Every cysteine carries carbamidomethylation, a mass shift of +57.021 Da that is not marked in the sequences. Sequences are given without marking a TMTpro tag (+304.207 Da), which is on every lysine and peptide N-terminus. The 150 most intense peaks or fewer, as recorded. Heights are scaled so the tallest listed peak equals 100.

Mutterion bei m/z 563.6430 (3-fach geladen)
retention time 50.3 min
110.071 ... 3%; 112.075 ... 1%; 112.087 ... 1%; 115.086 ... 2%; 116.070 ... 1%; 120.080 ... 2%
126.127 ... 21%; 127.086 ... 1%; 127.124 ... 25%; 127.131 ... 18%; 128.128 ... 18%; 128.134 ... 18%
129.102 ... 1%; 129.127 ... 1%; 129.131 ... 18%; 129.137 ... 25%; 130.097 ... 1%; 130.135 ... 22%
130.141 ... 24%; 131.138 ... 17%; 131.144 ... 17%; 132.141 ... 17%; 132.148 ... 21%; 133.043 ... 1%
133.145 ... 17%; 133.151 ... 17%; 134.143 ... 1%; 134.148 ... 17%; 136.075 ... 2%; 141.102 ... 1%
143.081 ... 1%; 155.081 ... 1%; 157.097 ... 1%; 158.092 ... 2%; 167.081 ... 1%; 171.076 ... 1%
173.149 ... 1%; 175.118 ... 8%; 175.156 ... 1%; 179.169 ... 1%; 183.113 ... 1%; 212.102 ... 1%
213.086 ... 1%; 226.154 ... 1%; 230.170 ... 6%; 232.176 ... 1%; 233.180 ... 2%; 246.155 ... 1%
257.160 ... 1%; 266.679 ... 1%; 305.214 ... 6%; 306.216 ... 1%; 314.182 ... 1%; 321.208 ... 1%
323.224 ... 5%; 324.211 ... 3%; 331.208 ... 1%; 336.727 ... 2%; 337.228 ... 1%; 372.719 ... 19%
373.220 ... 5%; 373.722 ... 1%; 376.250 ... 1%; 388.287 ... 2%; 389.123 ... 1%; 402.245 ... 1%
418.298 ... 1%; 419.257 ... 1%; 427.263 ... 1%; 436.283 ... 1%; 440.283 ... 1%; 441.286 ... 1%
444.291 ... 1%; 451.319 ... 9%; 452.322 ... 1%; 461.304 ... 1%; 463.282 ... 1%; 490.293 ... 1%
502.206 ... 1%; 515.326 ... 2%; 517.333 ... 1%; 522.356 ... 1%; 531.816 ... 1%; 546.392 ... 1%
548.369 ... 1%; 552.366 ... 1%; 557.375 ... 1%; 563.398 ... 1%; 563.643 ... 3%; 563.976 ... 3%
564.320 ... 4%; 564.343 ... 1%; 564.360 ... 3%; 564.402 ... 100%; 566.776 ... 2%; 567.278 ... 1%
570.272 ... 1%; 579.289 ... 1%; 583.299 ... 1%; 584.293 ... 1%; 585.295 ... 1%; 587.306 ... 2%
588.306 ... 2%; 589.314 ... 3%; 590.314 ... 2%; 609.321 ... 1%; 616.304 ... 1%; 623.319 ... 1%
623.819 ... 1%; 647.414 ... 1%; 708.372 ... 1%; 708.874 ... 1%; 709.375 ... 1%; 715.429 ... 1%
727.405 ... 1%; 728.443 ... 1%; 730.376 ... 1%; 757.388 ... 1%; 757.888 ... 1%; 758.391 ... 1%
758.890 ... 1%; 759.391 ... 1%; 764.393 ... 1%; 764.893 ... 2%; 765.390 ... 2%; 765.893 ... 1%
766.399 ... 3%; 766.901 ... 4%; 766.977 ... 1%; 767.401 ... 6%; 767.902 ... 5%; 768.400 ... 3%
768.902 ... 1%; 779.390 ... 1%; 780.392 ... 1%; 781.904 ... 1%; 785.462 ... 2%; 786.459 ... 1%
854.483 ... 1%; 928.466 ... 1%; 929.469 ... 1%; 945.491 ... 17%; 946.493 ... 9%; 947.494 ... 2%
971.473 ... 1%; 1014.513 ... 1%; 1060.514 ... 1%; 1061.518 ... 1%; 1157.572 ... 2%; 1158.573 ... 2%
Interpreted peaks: 112.09: immonium R-NH3 | 126.13: reporter | 127.12: reporter | 127.13: reporter | 128.13: reporter | 128.13: reporter | 129.13: reporter | 129.13: reporter | 129.14: reporter | 130.14: reporter | 130.14: reporter | 131.14: reporter | 131.14: reporter | 132.14: reporter | 132.15: reporter | 133.04: immonium C(cam) | 133.15: reporter | 133.15: reporter | 134.14: reporter | 134.15: reporter | 158.09: y_1-NH3 | 175.12: y_1 | 257.16: y_2-NH3 | 266.68: b_2++ | 305.21: whole tag | 306.22: whole tag M+1 | 314.18: y_3-NH3 | 331.21: y_3 | 372.72: b_4++ | 373.22: b_4++ M+1 | 373.72: b_4++ M+2 | 376.25: b_1 | 389.12: internal-CGGN | 427.26: y_4-NH3 | 444.29: y_4 | 515.33: b_2-NH3 | 557.38: y_5 | 563.64: precursor+++ | 563.98: precursor+++ M+1 | 566.78: b_8++ | 567.28: b_8++ M+1 | 579.29: y_11++ | 623.32: b_9++ | 623.82: b_9++ M+1 | 708.37: b_11++ | 708.87: b_11++ M+1 | 709.38: b_11++ M+2 | 727.41: b_4-NH3 | 728.44: y_7 | 785.46: y_8 | 786.46: y_8 M+1 | 928.47: y_9-NH3 | 929.47: y_9-NH3 M+1 | 945.49: y_9 | 946.49: y_9 M+1 | 947.49: y_9 M+2 | 1060.51: y_10 | 1061.52: y_10 M+1 | 1157.57: y_11 | 1158.57: y_11 M+1
Putative IDs:
1) ARPN[+0.9840]CGGNLLGVR (99%)
Chemical formula: C64[13C]7H122N22[15N]2O21S
Bonds covered: 11 of 12
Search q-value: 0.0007
Source protein: Aggrecan core protein (ACAN, P16112)
Location: 314-326
Organism: Homo sapiens
Neutral mass: 1687.907 Da

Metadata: The biological material was derived from Homo sapiens. The enzyme used for digestion was trypsin. Measured on Orbitrap Exploris 480 (HCD).